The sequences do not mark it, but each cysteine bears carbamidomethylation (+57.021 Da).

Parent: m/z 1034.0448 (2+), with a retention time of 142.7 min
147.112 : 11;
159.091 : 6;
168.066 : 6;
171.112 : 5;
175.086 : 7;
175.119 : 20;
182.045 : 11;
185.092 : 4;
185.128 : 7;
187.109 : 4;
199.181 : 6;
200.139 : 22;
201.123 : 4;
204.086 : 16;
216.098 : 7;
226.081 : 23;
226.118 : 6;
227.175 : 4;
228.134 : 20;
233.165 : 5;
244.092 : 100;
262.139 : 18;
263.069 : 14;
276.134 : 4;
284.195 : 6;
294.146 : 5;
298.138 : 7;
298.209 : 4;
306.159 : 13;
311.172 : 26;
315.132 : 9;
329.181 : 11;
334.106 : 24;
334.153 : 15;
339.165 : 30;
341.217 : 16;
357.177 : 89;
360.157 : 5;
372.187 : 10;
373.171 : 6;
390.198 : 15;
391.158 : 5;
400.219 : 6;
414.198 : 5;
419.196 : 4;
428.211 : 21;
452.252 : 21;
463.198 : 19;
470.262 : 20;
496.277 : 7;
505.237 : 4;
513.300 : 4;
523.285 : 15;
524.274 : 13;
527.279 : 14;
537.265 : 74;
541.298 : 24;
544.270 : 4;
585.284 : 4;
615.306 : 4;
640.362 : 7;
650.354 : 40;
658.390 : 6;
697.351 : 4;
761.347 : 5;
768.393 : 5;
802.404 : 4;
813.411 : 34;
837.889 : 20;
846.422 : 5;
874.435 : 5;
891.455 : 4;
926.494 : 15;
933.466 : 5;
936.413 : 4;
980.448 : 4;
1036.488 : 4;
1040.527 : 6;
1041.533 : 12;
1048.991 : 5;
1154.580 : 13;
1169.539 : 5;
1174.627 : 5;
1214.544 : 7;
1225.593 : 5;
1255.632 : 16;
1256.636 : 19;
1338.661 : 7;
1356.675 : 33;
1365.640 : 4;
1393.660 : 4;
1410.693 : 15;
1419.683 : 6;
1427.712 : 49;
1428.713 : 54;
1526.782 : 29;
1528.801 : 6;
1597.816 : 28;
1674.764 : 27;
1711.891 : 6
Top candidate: ENIIAVATTNNLYIFQDK [99%]
Modified residues: none
Calculated mass: 2066.0684 Da
Backbone bonds with an ion: 15 of 17
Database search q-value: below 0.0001
Protein match: Serine/threonine-protein phosphatase 2A 55 kDa regulatory subunit B alpha isoform (Ppp2r2a, Q6P1F6)
Residues: 428-445
Organism: Mus musculus
Order taken from the database: E1-N2
Peak annotations: y1 (147.112), internal AV (171.112), internal IA (185.128), internal II-CO (199.181), internal NI-CO (200.139), a2 (216.098), b2-H2O (226.081), internal II (227.175), internal NI (228.134), b2 (244.092), y2 (262.139), internal FQ (276.134), internal IAV (284.195), a3 (329.181), b3-H2O (339.165), internal NII (341.217), b3 (357.177), y3-H2O (372.187), y3-NH3 (373.171), y3 (390.198), internal FQD (391.158), b4-H2O (452.252), b4 (470.262), internal NNLY (505.237), a5 (513.300), b5-H2O (523.285), b5-NH3 (524.274), y4 (537.265), b5 (541.298), b6 (640.362), y5 (650.354), y6 (813.411), y7 (926.494), y9 (1154.580), y10 (1255.632), y10 isotope (1256.636), y11-H2O (1338.661), y11 (1356.675), y12-NH3 (1410.693), y12 (1427.712), y12 isotope (1428.713), y13 (1526.782), y14 (1597.816)

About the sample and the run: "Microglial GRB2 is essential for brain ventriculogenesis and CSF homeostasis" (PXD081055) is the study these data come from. This one is from Mus musculus. Whole brain lysed in RIPA, reduced, alkylated, chloroform/methanol precipitated, LysC/trypsin digested, C18 desalted; nanoLC (nanoACQUITY C18, 180 min gradient) on Q Exactive Plus, data-dependent top-20 HCD, label-free quantification. Conditions of this sample: material: whole brain; genotype: wild type (Grb2 fl/fl control). Proteins were digested with trypsin. Spectra were recorded on Q Exactive Plus using HCD fragmentation.